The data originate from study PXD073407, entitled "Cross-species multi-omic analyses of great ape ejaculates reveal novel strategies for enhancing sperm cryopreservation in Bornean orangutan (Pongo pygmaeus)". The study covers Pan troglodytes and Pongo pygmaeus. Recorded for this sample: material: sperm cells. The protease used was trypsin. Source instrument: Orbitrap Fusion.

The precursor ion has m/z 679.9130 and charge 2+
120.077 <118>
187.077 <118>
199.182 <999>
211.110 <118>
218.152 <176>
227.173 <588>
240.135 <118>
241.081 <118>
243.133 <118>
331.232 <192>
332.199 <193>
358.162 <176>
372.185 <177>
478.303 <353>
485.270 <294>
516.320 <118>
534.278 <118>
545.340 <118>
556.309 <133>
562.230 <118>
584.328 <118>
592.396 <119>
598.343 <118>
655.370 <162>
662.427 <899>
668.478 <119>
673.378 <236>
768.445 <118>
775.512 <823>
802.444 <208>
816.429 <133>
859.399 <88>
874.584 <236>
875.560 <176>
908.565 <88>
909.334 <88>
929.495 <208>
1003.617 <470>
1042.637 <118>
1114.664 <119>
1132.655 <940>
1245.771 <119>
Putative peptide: LLEEVLALFLAK
Probability correct: 99%
Molecular formula: C66H111N13O17; Calculated monoisotopic mass: 1357.8221 Da; Error: -7.8 ppm; Share of listed intensity explained: 67%; Measured neutral mass: 1357.811 Da; Residues the ladder does not order: A11-K12
Identified fragments: 199.182 a2, 1132.655 y10, 662.427 y6, 775.512 y7, 227.173 b2, 1003.617 y9, 478.303 y4, 485.270 b4, 874.584 y8, 332.199 internal ALF, 331.232 y3, 218.152 y2, 358.162 internal EEV, 1114.664 y10-H2O, 243.133 internal LE, 584.328 b5, 768.445 b7